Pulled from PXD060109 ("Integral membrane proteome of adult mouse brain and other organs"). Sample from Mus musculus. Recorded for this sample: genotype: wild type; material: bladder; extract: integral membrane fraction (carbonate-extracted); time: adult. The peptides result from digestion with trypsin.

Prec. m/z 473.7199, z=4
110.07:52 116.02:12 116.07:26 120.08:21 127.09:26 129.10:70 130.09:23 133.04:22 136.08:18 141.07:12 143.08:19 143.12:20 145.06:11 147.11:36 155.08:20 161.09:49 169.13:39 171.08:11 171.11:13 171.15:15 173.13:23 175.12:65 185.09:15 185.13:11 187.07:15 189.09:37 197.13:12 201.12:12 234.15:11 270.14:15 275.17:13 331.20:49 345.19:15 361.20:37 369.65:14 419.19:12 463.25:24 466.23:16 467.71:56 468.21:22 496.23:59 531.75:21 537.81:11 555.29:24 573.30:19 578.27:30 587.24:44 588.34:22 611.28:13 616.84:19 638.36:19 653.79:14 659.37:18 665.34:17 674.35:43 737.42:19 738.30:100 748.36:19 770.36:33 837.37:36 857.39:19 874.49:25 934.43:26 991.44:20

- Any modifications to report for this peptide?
  Yes, this peptide carries carbamidomethylation on C7, carbamidomethylation on C12 and carbamidomethylation on C14.

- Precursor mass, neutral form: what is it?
  It comes to 1890.850 Da, via (m/z − 1.00728) × 4.

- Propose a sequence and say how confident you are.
  TSIRDPC[+57.0215]AGPVC[+57.0215]DC[+57.0215]KR (firm)

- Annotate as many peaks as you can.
  m/z 133.04: imm(C(cam))
m/z 161.09: a2
m/z 171.08: b2-H2O
m/z 175.12: y1
m/z 189.09: b2
m/z 369.65: y5++
m/z 419.19: y6++
m/z 463.25: y3
m/z 467.71: y7++
m/z 496.23: y8++
m/z 531.75: y9++
m/z 555.29: b5-H2O
m/z 573.30: b5
m/z 578.27: y4
m/z 738.30: y5
m/z 837.37: y6
m/z 934.43: y7
m/z 991.44: y8

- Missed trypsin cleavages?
  2 missed: after R4 and K15.